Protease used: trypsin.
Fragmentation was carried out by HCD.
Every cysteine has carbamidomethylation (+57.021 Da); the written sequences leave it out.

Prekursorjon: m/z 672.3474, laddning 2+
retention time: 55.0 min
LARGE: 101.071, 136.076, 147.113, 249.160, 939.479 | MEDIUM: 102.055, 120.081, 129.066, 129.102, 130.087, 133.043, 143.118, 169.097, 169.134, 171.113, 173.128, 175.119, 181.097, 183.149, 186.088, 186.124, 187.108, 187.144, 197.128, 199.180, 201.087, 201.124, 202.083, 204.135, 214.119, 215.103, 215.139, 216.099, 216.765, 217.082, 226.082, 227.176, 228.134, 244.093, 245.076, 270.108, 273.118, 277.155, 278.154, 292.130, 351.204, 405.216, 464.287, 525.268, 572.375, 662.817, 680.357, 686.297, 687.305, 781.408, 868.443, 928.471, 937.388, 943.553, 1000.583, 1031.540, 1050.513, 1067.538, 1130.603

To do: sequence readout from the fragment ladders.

The precursor sits at m/z 672.3474 with charge 2+, so the neutral mass is 1342.680 Da.

y ions read from the C-terminal end; the starting point is water plus a proton (19.018):
y1 147.113: +128.095 = K
y2 204.135: +57.022 = G
y3 351.204: +147.069 = F
y4 464.287: +113.083 = L/I
y6 680.357: +216.070 = maybe D + T, or E + S; order not shown
y7 781.408: +101.051 = T
y8 868.443: +87.035 = S
y9 939.479: +71.036 = A
y10 1067.538: +128.059 = Q
Last y ion to whole peptide (MH+): 276.15 = maybe L/I + Y; order not shown

Here is the b series, read from the N-terminus and starting from a proton (1.007):
b2 277.155: +276.148 = maybe L/I + Y; order not shown
b3 405.216: +128.061 = Q

Putting the steps together: [276.148 Da]QAST[216.070 Da]LFGK. This is not a full sequence. Any L could be I.

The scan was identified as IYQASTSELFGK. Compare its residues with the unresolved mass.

IY accounts for the 276.148 gap (calc. 276.147).
SE accounts for the 216.070 gap (calc. 216.075).
Its calculated mass is 1342.677 Da, and the precursor gives 1342.680.

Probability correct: 0.99
Annotation: y1 (147.11), y2 (204.14), y3 (351.20), y4 (464.29), y6 (680.36), y7 (781.41), y8 (868.44), y9 (939.48), y10 (1067.54), b2 (277.16), b3 (405.22), y1-H2O (129.10), y1-NH3 (130.09), y2-H2O (186.12), y2-NH3 (187.11), y10-NH3 (1050.51), y10-H2O^2 (525.27), a2 (249.16), internal SE (217.08), internal YQ (292.13), immonium Q (101.07), immonium E (102.06), immonium F (120.08), immonium Y (136.08)